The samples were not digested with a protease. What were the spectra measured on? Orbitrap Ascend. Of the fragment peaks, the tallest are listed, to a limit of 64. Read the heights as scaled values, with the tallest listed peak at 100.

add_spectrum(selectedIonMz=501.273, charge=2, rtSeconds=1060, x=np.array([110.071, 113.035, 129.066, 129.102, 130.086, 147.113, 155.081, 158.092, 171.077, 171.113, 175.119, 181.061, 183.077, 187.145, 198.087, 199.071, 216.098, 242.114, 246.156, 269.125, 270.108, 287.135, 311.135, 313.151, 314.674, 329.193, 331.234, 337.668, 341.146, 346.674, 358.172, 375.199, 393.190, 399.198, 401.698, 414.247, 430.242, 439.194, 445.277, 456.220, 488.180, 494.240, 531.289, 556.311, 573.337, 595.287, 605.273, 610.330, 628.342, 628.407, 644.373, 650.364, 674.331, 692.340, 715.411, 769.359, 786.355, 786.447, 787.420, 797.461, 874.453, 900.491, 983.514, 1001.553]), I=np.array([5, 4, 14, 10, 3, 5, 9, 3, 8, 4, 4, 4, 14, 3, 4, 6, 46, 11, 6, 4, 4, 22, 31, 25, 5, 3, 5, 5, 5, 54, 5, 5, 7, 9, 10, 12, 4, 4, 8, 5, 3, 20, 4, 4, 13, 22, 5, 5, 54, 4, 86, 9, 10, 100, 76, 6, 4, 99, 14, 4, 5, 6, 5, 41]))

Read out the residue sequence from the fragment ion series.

The precursor ion (m/z 501.273, charge 2+) has a neutral mass of 1000.531 Da.

With water plus a proton (19.018) as the starting point, the y ladder from the C-terminus reads:
y1 147.113: +128.095 = K
y3 331.234: +184.121 = tentatively A + L/I, order unknown
y4 445.277: +114.043 = N
y5 573.337: +128.060 = Q
y6 644.373: +71.036 = A
y7 715.411: +71.038 = A
y8 786.447: +71.036 = A
y9 900.491: +114.044 = N
From the end of the y ladder to the whole peptide (MH+): 101.05 = T

b series, read from the N-terminus, beginning at a proton (1.007):
b2 216.098: +215.091 = tentatively N + T, or Q + S, order unknown
b3 287.135: +71.037 = A
b4 358.172: +71.037 = A

Combined: TNAAAQN[184.121]K. These steps give only the mass of each gap.

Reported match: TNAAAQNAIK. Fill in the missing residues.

184.121 = AI (calculated 184.121)
Calculated mass 1000.530 Da; observed 1000.531 Da.

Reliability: confident
Assignments: 147.113 = y1 +K | 331.234 = y3 +AI | 445.277 = y4 +N | 573.337 = y5 +Q | 644.373 = y6 +A | 715.411 = y7 +A | 786.447 = y8 +A | 900.491 = y9 +N | 216.098 = b2 +TN | 287.135 = b3 +A | 358.172 = b4 +A | 129.102 = y1-18 | 130.086 = y1-17 | 556.311 = y5-17 | 198.087 = b2-18 | 199.071 = b2-17 | 269.125 = b3-18 | 270.108 = b3-17 | 341.146 = b4-17